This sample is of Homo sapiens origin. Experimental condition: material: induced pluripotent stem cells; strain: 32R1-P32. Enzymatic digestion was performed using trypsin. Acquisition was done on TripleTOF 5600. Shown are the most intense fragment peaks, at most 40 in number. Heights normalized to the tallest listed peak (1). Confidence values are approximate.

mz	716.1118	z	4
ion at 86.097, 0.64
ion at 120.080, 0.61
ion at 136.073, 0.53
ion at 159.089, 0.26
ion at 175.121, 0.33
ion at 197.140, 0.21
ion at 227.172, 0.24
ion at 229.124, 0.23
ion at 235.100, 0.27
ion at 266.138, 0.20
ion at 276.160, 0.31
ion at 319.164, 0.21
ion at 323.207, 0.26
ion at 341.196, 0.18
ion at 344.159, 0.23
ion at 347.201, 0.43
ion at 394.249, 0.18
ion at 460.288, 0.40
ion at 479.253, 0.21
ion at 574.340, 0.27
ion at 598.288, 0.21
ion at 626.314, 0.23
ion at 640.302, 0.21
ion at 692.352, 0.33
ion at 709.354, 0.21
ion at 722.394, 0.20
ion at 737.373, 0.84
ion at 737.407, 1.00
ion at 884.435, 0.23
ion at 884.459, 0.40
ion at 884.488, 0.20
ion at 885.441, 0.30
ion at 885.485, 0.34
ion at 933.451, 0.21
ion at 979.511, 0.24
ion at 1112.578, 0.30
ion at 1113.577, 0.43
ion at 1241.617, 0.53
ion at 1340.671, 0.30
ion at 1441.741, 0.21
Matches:
1) APPKPC(cam)AGNQGTQITVEDLFYNIATR (90%)
Modified residues: carbamidomethylation on C6
Chemical formula: C125H197N35O40S
Precursor error: +0.1 ppm
Explained intensity: 49%
Protein match: DNA mismatch repair protein Mlh1 (MLH1, P40692)
Position in protein: 137-162
Protein's organism: Homo sapiens
Residues whose order the peaks leave open: A1-K4, P5-I14, D18-L19, A24-T25
Matched peaks: 86.097 [imm. L/I] | 120.080 [imm. F] | 136.073 [imm. Y] | 175.121 [y1] | 323.207 [internal PPK] | 347.201 [y3] | 394.249 [b4] | 460.288 [y4] | 574.340 [y5] | 737.407 [y6] | 884.459 [y7] | 1112.578 [y9] | 1241.617 [y10] | 1340.671 [y11] | 1441.741 [y12]